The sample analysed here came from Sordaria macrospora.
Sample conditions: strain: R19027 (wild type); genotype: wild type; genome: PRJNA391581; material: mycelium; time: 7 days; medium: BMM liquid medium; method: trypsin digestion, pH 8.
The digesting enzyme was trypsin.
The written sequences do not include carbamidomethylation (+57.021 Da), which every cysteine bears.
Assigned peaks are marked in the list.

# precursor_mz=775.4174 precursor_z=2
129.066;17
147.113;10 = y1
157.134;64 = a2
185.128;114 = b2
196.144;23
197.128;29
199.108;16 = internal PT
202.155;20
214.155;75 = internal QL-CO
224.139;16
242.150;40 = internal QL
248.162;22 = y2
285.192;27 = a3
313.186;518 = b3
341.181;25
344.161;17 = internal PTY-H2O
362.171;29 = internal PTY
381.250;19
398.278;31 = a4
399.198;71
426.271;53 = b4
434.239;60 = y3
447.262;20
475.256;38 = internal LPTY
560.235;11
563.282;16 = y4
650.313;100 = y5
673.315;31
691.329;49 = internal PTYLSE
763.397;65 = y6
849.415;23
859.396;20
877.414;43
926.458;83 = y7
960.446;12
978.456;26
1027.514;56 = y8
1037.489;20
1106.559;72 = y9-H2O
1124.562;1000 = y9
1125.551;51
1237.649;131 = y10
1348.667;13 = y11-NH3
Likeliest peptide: LAQLPTYLSEWTK
Probability: 99%
Chemical formula: C73H112N16O21; Calculated mass: 1548.8188 Da; Precursor error: +0.9 ppm; Explained intensity: 85%; Bond coverage: 11 of 12; From protein: Chromatin remodeling complex subunit (SMACR_09332, A0A8S8ZGI1); Protein positions: 684-696; Neutral mass: 1548.820 Da